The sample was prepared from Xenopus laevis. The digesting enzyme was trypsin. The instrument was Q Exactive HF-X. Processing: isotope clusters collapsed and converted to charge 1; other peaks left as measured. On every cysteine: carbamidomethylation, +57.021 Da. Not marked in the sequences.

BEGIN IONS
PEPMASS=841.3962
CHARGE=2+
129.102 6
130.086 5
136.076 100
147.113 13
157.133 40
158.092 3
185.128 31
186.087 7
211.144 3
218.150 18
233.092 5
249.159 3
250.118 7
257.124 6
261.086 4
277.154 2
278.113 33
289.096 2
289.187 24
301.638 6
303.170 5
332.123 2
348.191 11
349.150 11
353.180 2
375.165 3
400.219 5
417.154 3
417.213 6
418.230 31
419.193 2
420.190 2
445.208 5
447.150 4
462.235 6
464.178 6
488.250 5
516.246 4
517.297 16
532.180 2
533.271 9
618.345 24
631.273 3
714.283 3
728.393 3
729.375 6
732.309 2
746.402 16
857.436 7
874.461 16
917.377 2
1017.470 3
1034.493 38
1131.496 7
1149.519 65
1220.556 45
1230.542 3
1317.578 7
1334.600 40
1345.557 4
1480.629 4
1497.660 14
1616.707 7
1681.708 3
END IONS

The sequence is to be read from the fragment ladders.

Since the precursor at m/z 841.3962 has charge 2+, its neutral mass is 1680.778 Da.

With water plus a proton (19.018) as the starting point, the y ladder from the C-terminus reads:
y1 147.113: +128.095 = K
y2 218.150: +71.037 = A
y3 289.187: +71.037 = A
y4 418.230: +129.043 = E
y5 517.297: +99.067 = V
y6 618.345: +101.048 = T
y7 746.402: +128.057 = Q
y8 874.461: +128.059 = Q
y9 1034.493: +160.032 = C(+57.02)
y10 1149.519: +115.026 = D
y11 1220.556: +71.037 = A
y12 1334.600: +114.044 = N
y13 1497.660: +163.060 = Y
MH+ minus the last y ion: 184.13 = a gap, perhaps A + L/I

Beginning at a proton (1.007), read the b ions from the N-terminus:
b2 185.128: +184.121 = a gap, perhaps A + L/I
b3 348.191: +163.063 = Y
b4 462.235: +114.044 = N
b5 533.271: +71.036 = A

What the steps support is (184.121 Da)YNADCQQTVEAAK; they leave the rest open.

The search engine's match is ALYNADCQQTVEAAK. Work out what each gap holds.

184.121: AL, 184.121 by calculation
Total: 1680.778 Da calculated, 1680.778 Da from the precursor.

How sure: 0.99
Labelled peaks: 129.10: y1-H2O; 130.09: y1-NH3; 136.08: immonium Y; 147.11: y1; 157.13: a2; 158.09: int(NA-CO); 185.13: b2; 186.09: int(NA); 218.15: y2; 249.16: int(LY-CO); 250.12: int(YN-CO); 257.12: int(QQ); 277.15: int(LY); 278.11: int(YN); 289.10: int(CQ); 289.19: y3; 348.19: b3; 349.15: int(YNA); 400.22: y4-H2O; 417.15: int(CQQ); 418.23: y4; 445.21: b4-NH3; 462.24: b4; 464.18: int(YNAD); 516.25: b5-NH3; 517.30: y5; 532.18: int(DCQQ); 533.27: b5; 618.35: y6; 631.27: b6-NH3; 728.39: y7-H2O; 729.38: y7-NH3; 746.40: y7; 857.44: y8-NH3; 874.46: y8; 1017.47: y9-NH3; 1034.49: y9; 1149.52: y10; 1220.56: y11; 1317.58: y12-NH3; 1334.60: y12; 1480.63: y13-NH3; 1497.66: y13